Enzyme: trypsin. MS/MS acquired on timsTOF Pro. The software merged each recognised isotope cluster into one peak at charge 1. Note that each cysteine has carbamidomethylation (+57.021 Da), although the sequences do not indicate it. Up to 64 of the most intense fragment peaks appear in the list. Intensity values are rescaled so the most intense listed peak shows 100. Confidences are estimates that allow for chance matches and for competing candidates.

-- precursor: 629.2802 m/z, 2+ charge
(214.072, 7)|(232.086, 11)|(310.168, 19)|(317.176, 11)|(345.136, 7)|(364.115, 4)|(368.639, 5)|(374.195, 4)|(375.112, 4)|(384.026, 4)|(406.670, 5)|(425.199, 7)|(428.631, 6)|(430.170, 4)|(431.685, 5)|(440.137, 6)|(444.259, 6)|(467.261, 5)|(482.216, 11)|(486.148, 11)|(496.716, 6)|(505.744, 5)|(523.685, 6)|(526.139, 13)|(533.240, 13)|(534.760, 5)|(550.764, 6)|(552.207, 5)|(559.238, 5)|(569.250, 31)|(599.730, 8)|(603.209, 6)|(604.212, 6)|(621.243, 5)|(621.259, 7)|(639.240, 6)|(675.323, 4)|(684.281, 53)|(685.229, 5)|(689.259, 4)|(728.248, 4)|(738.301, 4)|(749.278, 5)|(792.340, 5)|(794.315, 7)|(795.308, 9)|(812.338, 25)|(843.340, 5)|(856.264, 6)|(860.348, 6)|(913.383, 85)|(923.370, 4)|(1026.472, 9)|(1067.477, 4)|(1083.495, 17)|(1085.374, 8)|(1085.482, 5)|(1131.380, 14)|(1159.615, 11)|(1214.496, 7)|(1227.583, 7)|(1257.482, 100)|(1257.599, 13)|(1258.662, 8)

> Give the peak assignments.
{"y2": 310.168, "int. TQD": 345.136, "int. DSGD": 375.112, "y7^2": 406.670, "y3": 425.199, "y4": 482.216, "y10-H2O^2": 533.240, "y5": 569.250, "y6": 684.281, "y7-H2O": 794.315, "y7-NH3": 795.308, "y7": 812.338, "y8": 913.383, "y9": 1026.472, "y10": 1083.495}

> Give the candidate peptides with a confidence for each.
{"SSGLTQDSGDYK": "confident, 99%"}

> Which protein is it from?
SPEM family member 3 (Spem3, A0A1B0GT45), residues 945 to 956.